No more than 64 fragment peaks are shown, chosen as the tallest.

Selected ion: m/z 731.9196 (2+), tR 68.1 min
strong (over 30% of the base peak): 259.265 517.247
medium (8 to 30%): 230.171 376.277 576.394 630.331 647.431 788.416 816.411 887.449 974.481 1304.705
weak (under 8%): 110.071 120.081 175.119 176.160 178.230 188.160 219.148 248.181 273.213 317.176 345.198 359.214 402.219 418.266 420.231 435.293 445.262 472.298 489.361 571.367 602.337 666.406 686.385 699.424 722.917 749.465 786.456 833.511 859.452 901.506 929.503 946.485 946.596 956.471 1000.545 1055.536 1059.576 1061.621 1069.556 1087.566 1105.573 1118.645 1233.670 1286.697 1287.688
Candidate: [TMT6plex]-DGDLWASIK[TMT6plex], firm, 99%
Elemental formula: C61[13C]8H109N13[15N]2O19
Precursor error: +0.9 ppm
Explained intensity: 54%
Cleavages seen: 8 of 8
Taxon: Bacillus subtilis
Neutral mass: 1461.825 Da
Fragment annotation: tag ion 230.171, b1+ 345.198, y1+ 376.277, b2+ 402.219, y2+ 489.361, b3+ 517.247, y3+ 576.394, a4+ 602.337, b4+ 630.331, y4+ 647.431, precursor-H2O++ 722.917, a5+ 788.416, b5+ 816.411, y5+ 833.511, a6+ 859.452, b6+ 887.449, a7+ 946.485, y6+ 946.596, b7-H2O+ 956.471, b7+ 974.481, a8+ 1059.576, y7+ 1061.621, b8-H2O+ 1069.556, b8+ 1087.566, y8+ 1118.645

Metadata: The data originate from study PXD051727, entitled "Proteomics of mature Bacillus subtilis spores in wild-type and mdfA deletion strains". The sample originates from Bacillus subtilis PY79. Sample details: strain: PY79; material: mature spores; extract: high pH reversed-phase peptide fraction; fraction: 4. The proteins underwent trypsin digestion. MS instrument: Orbitrap Fusion.